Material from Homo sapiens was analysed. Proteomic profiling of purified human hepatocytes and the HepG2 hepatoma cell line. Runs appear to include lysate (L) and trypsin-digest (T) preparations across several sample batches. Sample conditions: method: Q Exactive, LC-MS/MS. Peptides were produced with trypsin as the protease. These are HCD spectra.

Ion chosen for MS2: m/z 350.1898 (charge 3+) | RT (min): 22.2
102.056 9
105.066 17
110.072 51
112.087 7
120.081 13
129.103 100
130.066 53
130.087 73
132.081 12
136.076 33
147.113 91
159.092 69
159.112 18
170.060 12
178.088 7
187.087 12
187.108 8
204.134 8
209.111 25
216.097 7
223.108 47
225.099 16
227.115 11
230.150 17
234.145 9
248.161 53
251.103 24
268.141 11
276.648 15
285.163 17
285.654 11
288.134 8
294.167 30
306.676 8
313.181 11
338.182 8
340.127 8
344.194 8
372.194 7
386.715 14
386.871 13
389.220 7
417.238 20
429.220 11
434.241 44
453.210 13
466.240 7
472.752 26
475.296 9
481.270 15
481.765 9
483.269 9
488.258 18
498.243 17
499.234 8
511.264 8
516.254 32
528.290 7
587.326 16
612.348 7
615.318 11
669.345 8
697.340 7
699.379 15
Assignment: SQRGSVWTK 99%
Modifications: none
Calculated mass: 1047.5461 Da
Bonds covered: 8 of 8
Protein: Protein ERGIC-53 (LMAN1, P49257)
Residues: 88-96
Precursor neutral mass: 1047.548 Da
What each peak is: 129.103 = y1-18, 147.113 = y1, 130.087 = y1-17, 159.092 = imm W, 248.161 = y2, 434.241 = y3, 516.254 = b5, 472.752 = y8-17^2, 209.111 = y3-17^2, 417.238 = y7^2, 488.258 = a5, 159.112 = SV-28 internal, 230.150 = y2-18, 498.243 = b5-18, 587.326 = a6, 481.270 = y8^2, 429.220 = b4, 615.318 = b6, 499.234 = b5-17, 288.134 = WT internal, 187.108 = SV internal, 216.097 = b2, 178.088 = b3-17^2, 112.087 = imm R-17, 372.194 = b3